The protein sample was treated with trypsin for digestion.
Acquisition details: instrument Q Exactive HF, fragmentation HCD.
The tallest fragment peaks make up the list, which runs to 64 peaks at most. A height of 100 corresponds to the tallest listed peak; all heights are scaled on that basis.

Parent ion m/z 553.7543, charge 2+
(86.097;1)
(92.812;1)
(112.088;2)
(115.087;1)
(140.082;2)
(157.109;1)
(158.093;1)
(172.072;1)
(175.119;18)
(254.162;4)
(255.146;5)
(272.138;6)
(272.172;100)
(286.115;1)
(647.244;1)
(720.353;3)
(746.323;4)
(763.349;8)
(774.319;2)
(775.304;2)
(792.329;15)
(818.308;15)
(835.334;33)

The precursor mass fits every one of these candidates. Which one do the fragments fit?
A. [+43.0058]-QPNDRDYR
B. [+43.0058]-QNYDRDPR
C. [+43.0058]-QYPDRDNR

Option B. Matched ions (b and y): 2 for A, 5 for B and 2 for C.

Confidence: 0.90
Peaks accounted for: y1 = 175.119 | y2 = 272.172 | b1 = 172.072 | b2 = 286.115 | b6 = 835.334 | y1-H2O = 157.109 | y1-NH3 = 158.093 | y2-H2O = 254.162 | y2-NH3 = 255.146 | b6-NH3 = 818.308 | int DR = 272.138 | imm(R-NH3) = 112.088